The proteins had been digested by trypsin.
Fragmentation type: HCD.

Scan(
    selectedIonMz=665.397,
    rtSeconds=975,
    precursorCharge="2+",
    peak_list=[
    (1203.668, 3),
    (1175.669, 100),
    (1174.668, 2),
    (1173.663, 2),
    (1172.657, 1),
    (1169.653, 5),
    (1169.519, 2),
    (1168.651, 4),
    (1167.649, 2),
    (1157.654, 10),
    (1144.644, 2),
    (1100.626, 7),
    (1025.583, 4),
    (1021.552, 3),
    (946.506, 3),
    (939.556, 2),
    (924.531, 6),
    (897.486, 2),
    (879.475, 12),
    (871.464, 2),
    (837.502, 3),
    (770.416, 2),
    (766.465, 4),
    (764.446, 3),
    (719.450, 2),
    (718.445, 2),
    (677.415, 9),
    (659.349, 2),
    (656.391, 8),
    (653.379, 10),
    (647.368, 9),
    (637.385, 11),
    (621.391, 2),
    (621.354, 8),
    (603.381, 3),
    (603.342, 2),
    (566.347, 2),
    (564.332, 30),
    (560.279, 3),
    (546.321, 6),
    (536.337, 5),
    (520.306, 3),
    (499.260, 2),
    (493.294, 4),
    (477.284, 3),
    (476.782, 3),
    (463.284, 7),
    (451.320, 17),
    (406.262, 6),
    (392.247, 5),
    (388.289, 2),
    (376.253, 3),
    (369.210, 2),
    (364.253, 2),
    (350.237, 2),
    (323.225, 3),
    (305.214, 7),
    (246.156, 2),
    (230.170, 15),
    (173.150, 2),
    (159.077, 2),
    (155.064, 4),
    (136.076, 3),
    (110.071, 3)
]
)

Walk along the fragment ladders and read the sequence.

A precursor at m/z 665.397 with charge 2+ means a neutral mass of 1328.779 Da.

Reading the y ions from the C-terminus, with water plus a proton (19.018) as the start:
y1 451.320: +432.302 = K(+304.21)
y2 566.347: +115.027 = D
y3 653.379: +87.032 = S
y4 766.465: +113.086 = L/I
y5 837.502: +71.037 = A
y6 924.531: +87.029 = S
What is left from the last y ion to MH+: 405.26 = T with the terminal +304.21

b ladder (N-terminus first), start = proton (1.007):
b1 406.262: +405.255 = T with the terminal +304.21
b2 493.294: +87.032 = S
b3 564.332: +71.038 = A
b4 677.415: +113.083 = L/I
b5 764.446: +87.031 = S
b6 879.475: +115.029 = D
Step from the final b ion to the whole peptide (MH+ - H2O): 432.30 = K(+304.21)

Spectrum assigned to [TMTpro]-TSALSDK[TMTpro] (calc. 1328.780 Da). The steps do not tell L from I, so the letters chosen there are not shown by the ladders.

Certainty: 99%
Ion assignments: 305.214 whole tag, 406.262 b1+, 451.320 y1+, 493.294 b2+, 536.337 a3+, 546.321 b3-H2O+, 564.332 b3+, 566.347 y2+, 653.379 y3+, 656.391 precursor-H2O++, 677.415 b4+, 764.446 b5+, 766.465 y4+, 837.502 y5+, 879.475 b6+, 924.531 y6+